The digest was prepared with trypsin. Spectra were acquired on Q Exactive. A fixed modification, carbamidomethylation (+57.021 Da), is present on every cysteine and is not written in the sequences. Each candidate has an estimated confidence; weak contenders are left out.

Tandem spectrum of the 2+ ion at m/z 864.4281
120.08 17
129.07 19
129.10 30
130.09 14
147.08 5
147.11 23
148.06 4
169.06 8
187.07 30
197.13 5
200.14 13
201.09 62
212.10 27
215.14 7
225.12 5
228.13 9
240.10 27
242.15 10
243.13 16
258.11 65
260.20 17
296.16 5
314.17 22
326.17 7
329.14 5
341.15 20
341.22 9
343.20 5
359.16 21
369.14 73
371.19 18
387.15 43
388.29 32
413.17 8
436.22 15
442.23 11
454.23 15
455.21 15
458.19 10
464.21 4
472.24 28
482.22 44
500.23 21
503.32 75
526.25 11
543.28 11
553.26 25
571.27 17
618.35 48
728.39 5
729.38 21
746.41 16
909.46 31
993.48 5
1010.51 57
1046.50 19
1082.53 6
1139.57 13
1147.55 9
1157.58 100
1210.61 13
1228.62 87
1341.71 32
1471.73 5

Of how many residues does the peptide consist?
15 residues in total.

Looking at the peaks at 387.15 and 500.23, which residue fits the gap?
Spacing 113.08 -> leucine or isoleucine (L/I), residue mass 113.08.

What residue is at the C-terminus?
Lysine (K)

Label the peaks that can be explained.
y1 +K 147.11, y2 +L 260.20, y3 +K 388.29, y4 +D 503.32, y5 +N(deam) 618.35, y6 +Q 746.41, y7 +Y 909.46, y8 +T 1010.51, y9 +F 1157.58, y10 +A 1228.62, y11 +L 1341.71, b2 +EG 187.07, b3 +A 258.11, b4 +E 387.15, b5 +L 500.23, b6 +A 571.27, y1-H2O 129.10, y1-NH3 130.09, y6-H2O 728.39, y6-NH3 729.38, y8-NH3 993.48, y9-H2O 1139.57, y10-H2O 1210.61, b2-H2O 169.06, b3-H2O 240.10, b4-H2O 369.14, b5-H2O 482.22, b6-H2O 553.26, a4 359.16, a5 472.24, a6 543.28, int(GA) 129.07, int(AE) 201.09, int(EL-CO) 215.14, int(EL-H2O) 225.12, int(EL) 243.13, int(AEL-H2O) 296.16, int(AEL) 314.17, int(GAEL) 371.19, imm(F) 120.08

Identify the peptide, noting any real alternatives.
EGAELAFTYQN(deam)DKLK [0.99]

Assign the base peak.
The annotation at m/z 1157.58 is y9, which stands for the last 9 residues (FTYQNDKLK), charge 1+.

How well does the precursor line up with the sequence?
The error is +0.2 ppm relative to the theoretical m/z of 864.4280.

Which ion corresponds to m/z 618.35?
At m/z 618.35 the ion is y5, which denotes the last 5 residues (NDKLK), charge 1+.

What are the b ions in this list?
b2, b3, b4, b5 and b6.